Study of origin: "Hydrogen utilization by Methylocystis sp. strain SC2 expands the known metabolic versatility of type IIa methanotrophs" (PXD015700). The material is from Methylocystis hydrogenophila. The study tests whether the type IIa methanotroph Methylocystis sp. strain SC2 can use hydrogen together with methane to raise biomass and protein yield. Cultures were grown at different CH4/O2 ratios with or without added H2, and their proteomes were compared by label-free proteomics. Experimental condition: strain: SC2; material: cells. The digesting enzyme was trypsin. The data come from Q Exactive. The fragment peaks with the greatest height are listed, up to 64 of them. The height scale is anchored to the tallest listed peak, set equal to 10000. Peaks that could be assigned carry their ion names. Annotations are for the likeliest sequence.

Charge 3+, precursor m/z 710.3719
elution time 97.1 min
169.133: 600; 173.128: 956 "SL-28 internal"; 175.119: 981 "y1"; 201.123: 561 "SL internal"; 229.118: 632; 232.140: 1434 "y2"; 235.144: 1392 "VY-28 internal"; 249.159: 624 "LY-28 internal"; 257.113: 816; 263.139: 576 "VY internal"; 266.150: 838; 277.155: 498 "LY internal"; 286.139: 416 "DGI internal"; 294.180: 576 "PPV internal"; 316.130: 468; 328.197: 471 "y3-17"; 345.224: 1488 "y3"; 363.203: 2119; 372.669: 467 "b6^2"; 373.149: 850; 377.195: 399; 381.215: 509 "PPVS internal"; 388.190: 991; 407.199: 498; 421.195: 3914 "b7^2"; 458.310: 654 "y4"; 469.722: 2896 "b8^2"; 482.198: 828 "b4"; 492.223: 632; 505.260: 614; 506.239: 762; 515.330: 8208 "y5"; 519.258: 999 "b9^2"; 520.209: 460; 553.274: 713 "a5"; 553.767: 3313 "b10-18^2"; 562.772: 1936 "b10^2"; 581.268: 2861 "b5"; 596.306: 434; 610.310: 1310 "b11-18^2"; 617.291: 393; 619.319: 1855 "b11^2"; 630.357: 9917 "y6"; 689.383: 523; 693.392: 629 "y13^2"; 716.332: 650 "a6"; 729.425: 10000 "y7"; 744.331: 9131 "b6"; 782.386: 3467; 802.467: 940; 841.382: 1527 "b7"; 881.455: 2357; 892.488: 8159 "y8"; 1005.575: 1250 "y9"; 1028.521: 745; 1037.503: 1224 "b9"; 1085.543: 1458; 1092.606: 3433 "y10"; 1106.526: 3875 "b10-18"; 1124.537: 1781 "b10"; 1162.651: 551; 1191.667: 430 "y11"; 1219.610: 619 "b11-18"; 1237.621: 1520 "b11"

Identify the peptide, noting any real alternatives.
* SQEHVYPPVSLYVDGILGR | 99%

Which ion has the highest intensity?
At m/z 729.425 the ion is y7, which denotes the last 7 residues (VDGILGR), charge 1+.

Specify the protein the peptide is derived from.
DUF983 domain-containing protein (F7D13_04045, A0ABX6EIL6, Methylocystis rosea), residues 2 to 20 (other genes whose proteins hold it: 1).

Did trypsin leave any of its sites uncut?
None were missed.

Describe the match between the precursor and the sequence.
The m/z should be 710.3724 in theory, so the error is -0.7 ppm.